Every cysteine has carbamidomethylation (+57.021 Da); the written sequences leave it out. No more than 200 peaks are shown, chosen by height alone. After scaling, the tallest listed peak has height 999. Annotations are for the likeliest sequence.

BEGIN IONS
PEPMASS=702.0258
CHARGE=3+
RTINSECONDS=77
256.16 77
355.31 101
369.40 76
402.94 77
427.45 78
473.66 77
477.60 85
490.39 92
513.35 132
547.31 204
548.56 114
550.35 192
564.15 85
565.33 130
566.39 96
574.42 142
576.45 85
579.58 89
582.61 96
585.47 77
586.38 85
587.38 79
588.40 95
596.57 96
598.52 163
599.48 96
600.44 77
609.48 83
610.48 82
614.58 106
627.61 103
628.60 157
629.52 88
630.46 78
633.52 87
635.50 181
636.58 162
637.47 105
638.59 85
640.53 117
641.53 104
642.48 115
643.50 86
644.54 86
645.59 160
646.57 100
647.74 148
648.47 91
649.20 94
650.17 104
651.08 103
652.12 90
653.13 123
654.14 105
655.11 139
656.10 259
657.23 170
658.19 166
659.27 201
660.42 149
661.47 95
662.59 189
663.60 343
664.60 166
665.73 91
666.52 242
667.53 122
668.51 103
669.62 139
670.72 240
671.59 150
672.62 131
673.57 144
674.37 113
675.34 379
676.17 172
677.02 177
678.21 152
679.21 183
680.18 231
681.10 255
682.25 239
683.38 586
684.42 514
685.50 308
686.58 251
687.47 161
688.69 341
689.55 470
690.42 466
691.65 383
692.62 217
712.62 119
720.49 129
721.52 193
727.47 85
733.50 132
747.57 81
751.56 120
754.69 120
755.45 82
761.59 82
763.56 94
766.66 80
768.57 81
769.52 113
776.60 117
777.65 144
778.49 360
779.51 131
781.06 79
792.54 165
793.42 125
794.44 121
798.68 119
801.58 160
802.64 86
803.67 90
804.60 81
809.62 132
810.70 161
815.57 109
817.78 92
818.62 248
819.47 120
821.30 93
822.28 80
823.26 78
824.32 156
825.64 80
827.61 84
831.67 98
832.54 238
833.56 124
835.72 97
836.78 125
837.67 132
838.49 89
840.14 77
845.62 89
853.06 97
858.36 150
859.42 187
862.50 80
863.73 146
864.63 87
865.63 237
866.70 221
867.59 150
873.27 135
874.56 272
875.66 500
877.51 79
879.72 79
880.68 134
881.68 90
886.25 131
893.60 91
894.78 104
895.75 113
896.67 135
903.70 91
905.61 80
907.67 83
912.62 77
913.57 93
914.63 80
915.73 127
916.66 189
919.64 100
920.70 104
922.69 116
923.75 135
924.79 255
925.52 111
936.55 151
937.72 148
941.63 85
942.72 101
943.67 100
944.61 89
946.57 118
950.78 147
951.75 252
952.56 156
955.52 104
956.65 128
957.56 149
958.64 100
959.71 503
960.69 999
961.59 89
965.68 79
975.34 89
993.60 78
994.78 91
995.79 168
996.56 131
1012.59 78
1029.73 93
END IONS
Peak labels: none made
Plausible peptides: unassigned
Measured neutral mass: 2103.056 Da

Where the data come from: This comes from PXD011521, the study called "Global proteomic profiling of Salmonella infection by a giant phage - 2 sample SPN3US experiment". For digestion, trypsin was used. The instrument was LTQ Orbitrap Velos. Fragment masses are of low resolution, good to about 0.5 m/z.